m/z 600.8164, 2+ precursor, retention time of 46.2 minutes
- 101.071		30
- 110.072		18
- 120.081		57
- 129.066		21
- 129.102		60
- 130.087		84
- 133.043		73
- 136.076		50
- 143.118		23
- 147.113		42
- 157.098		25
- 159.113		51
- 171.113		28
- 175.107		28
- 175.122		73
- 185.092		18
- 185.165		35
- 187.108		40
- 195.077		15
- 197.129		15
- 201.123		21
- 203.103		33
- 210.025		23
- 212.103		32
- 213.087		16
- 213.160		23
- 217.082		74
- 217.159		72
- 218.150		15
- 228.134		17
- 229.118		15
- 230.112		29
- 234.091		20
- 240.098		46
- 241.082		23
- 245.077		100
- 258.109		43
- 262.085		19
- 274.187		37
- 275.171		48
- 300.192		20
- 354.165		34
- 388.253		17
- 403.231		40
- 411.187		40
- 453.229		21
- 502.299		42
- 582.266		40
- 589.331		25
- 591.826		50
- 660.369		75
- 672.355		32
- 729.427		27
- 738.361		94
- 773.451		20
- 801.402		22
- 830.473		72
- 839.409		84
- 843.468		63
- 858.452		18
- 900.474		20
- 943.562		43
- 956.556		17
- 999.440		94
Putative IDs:
1) DEINQVVEVR, 0.99
Modified residues: none; Chemical formula: C50H85N15O19; Theoretical neutral mass: 1199.6146 Da; Bonds covered: 7 of 9; Protein match: Pregnancy zone protein (Pzp, Q61838); Precursor neutral mass: 1199.618 Da; Residues whose order the peaks leave open: D1-E2, Q5-V6
Fragment ions: y1 +R 175.122; y2 +V 274.187; y3 +E 403.231; y4 +V 502.299; y6 +QV 729.427; y7 +N 843.468; y8 +I 956.556; b2 +DE 245.077; a2 217.082; Imm-Q 101.071

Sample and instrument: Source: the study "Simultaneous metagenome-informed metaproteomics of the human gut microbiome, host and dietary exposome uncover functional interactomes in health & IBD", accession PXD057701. Species listed for the study: Homo sapiens and Mus musculus. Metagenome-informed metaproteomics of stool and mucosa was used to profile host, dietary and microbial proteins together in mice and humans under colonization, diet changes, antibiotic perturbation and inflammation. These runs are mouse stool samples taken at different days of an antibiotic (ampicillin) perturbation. Digested with trypsin. Fragmentation: HCD.